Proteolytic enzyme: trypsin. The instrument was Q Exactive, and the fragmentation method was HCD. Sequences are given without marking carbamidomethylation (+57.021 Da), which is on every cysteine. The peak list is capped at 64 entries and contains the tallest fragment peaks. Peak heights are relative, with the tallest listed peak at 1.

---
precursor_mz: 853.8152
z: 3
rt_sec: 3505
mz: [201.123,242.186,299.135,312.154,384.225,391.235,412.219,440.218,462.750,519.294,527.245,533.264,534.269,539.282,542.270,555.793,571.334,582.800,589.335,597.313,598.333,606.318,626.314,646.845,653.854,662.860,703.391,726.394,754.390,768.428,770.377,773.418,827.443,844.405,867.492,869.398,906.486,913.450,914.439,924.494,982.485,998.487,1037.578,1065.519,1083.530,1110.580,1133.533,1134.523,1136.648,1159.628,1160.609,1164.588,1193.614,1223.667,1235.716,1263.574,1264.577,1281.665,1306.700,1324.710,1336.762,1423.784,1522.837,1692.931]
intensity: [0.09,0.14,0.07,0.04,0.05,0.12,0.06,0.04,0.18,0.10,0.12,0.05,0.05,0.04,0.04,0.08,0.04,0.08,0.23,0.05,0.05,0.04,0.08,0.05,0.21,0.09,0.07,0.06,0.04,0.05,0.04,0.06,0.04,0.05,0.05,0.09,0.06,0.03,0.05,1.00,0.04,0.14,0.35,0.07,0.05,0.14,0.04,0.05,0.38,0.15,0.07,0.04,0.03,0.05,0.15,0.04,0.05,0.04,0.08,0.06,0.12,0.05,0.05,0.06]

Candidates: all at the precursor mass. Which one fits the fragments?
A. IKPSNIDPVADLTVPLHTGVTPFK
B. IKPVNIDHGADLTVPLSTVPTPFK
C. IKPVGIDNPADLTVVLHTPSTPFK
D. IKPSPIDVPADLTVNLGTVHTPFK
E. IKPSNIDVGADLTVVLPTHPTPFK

(E)
Matches among the b and y ions: 6 for A, 6 for B, 4 for C, 4 for D and 23 for E.

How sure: 0.99
Assigned peaks: y8 = 924.494, y10 = 1136.648, y9 = 1037.578, y5 = 589.335, b13-H2O 2+ = 653.854, y8 2+ = 462.750, y11 = 1235.716, y22 2+ = 1159.628, b2 = 242.186, b11 = 1110.580, y3 = 391.235, PSNID internal = 527.245, y12 = 1336.762, y9 2+ = 519.294, TV internal = 201.123, b13 2+ = 662.860, PSNIDV internal = 626.314, b13-H2O = 1306.700, b11 2+ = 555.793, b14-H2O 2+ = 703.391, PSN internal = 299.135, PSNI internal = 412.219, y8-H2O = 906.486, y22 3+ = 773.418, b13 = 1324.710, y16 = 1692.931, y6 = 726.394, b8 = 867.492, b14 = 1423.784, b7 = 768.428, PTHPT internal = 534.269, b15 = 1522.837, b12 = 1223.667, y7 = 827.443